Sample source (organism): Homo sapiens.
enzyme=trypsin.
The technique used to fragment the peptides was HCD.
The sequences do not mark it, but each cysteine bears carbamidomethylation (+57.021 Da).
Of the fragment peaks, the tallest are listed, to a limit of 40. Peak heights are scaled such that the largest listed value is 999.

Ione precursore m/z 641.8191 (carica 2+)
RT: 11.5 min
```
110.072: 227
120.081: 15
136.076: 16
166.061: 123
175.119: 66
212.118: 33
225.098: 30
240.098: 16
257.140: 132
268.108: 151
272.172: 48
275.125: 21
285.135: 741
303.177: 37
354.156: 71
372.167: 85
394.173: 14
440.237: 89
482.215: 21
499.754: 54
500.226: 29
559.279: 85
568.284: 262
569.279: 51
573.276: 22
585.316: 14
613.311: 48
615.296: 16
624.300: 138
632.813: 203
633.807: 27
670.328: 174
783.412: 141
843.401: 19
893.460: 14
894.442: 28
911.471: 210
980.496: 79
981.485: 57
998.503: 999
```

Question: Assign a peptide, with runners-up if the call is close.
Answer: FHSQLTEHQR
Chance of being right: 99%

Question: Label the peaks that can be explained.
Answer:
y8	998.503
b2	285.135
y9++	568.284
Imm-H	110.072
y7	911.471
parent-H2O++	632.813
y5	670.328
y6	783.412
a2	257.140
y3	440.237
b3	372.167
y9-H2O++	559.279
y8-H2O	980.496
b3-H2O	354.156
y1	175.119
y8-NH3	981.485
y8++	499.754
y4	569.279
b5	613.311
y2	303.177
internal HS	225.098
b4	500.226
y7-NH3	894.442
b4-H2O	482.215
b7	843.401
Imm-F	120.081
a5	585.316
y7-H2O	893.460

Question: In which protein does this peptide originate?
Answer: Zinc finger protein 529 (ZNF529, Q6P280), residues 321 to 330.